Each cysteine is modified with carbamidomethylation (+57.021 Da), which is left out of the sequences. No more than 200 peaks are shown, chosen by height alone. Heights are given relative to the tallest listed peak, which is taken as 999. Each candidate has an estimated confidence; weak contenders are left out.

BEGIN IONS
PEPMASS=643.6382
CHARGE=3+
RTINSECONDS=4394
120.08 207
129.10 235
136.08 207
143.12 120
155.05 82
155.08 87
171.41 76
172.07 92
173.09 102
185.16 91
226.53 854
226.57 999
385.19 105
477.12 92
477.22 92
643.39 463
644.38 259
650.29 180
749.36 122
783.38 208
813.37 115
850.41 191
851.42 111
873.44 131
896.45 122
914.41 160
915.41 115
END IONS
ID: GNAQFPGMVITYAQM(ox)ER
Assignment confidence: 0.90
Mods: oxidation on M15; Elemental formula: C83H129N23O26S2; Explained intensity: 26%; Bond coverage: 4 of 16; Precursor neutral mass: 1927.893 Da
Fragment ions:
y5+ 650.29
y6+ 813.37
y7+ 914.41
b2+ 172.07
y6-CH4SO+ 749.36
y7-CH4SO+ 850.41
b2-NH3+ 155.05
internal PGMV 385.19
imm. F 120.08
imm. Y 136.08

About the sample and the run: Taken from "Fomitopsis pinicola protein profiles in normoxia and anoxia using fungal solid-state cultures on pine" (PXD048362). The sample is from Fomitopsis pinicola. The peptides result from digestion with trypsin. Source instrument: Orbitrap Exploris 480.